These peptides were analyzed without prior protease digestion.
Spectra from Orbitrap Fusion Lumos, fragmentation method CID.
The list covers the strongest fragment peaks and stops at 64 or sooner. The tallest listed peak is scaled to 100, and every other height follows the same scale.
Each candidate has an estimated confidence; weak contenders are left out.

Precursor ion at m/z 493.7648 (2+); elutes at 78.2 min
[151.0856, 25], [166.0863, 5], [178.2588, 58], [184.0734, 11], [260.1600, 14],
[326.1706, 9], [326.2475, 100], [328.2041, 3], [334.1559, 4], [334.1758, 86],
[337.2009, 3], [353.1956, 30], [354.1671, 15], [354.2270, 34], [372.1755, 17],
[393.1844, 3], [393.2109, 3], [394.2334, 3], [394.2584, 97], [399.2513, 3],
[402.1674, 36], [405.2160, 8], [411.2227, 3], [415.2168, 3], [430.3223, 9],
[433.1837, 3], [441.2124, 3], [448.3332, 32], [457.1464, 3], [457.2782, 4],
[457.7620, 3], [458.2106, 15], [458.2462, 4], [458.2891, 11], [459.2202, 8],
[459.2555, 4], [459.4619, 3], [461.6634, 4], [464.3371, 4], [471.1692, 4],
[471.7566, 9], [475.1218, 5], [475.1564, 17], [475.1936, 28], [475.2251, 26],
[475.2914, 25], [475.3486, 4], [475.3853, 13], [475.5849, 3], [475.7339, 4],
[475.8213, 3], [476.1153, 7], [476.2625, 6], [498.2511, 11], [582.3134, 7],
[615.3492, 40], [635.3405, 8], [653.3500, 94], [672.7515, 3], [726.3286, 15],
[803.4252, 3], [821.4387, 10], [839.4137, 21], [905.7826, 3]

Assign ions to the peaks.
y1 +F = 166.0863, y3 +PA = 334.1758, y4 +A = 405.2160, y6 +PL = 615.3492, b3 +EEI = 372.1755, b5 +PL = 582.3134, b6 +A = 653.3500, b8 +PA = 821.4387, b3-H2O = 354.1671, b6-H2O = 635.3405, b8-H2O = 803.4252

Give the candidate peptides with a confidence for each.
EEIPLAPAF
Probability: 99%